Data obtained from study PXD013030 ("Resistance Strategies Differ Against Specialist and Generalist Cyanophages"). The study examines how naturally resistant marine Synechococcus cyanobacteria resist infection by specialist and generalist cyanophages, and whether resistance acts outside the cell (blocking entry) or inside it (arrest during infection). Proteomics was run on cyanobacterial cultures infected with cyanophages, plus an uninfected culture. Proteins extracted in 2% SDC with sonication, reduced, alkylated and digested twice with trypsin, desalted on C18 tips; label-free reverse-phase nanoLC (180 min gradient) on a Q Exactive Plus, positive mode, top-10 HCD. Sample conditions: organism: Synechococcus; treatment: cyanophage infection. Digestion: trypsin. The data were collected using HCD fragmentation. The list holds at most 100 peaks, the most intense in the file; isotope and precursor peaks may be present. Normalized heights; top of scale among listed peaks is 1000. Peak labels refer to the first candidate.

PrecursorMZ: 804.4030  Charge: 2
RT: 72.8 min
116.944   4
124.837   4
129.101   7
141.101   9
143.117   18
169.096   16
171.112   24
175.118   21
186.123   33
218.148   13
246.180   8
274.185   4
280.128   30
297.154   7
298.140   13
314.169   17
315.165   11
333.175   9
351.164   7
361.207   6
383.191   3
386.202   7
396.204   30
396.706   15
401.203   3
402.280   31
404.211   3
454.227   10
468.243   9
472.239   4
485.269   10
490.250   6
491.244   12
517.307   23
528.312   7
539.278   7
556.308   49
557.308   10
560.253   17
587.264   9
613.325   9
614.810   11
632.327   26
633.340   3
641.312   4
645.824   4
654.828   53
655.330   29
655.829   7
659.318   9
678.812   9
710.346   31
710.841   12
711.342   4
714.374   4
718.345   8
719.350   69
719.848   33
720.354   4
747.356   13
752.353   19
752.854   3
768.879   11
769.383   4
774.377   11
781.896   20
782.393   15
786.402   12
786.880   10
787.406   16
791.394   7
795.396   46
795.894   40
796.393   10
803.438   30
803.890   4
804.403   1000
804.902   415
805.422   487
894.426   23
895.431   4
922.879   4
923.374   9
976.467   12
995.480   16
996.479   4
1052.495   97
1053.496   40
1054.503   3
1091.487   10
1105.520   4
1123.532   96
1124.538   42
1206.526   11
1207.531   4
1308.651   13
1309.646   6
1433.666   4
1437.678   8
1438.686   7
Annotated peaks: 143.117 a2; 171.112 b2; 175.118 y1; 274.185 y2; 297.154 internal EK[Carbamidomethyl]-H2O; 315.165 internal EK[Carbamidomethyl]; 386.202 internal EK[Carbamidomethyl]A; 402.280 y3; 468.243 b4-NH3; 485.269 b4; 517.307 y4; 528.312 a5; 539.278 b5-NH3; 556.308 b5; 557.308 b5 isotope; 613.325 b6; 632.327 y5; 645.824 y11-H2O 2+; 654.828 y11 2+; 655.330 y11 2+ isotope; 655.829 y11 2+ 2nd isotope; 710.346 y12-H2O 2+; 714.374 b7; 719.350 y12 2+; 719.848 y12 2+ isotope; 720.354 y12 2+ 2nd isotope; 747.356 y6; 768.879 y13 2+; 769.383 y13 2+ isotope; 795.396 parent-H2O 2+; 795.894 parent-H2O 2+ isotope; 796.393 parent-H2O 2+ 2nd isotope; 804.403 parent 2+; 804.902 parent 2+ isotope; 894.426 y7; 895.431 y7 isotope; 976.467 b9; 995.480 y8; 996.479 y8 isotope; 1052.495 y9; 1053.496 y9 isotope; 1054.503 y9 2nd isotope; 1091.487 b10; 1105.520 y10-H2O; 1123.532 y10; 1124.538 y10 isotope; 1206.526 b11; 1207.531 b11 isotope; 1308.651 y11; 1309.646 y11 isotope; 1433.666 b13; 1437.678 y12; 1438.686 y12 isotope
Top candidate: AVEK[Carbamidomethyl]AGTFDDDKVR 0.90
Molecular formula: C68H110N20O25 | Matched intensity: 71% | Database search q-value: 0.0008 | Observed mass: 1606.791 Da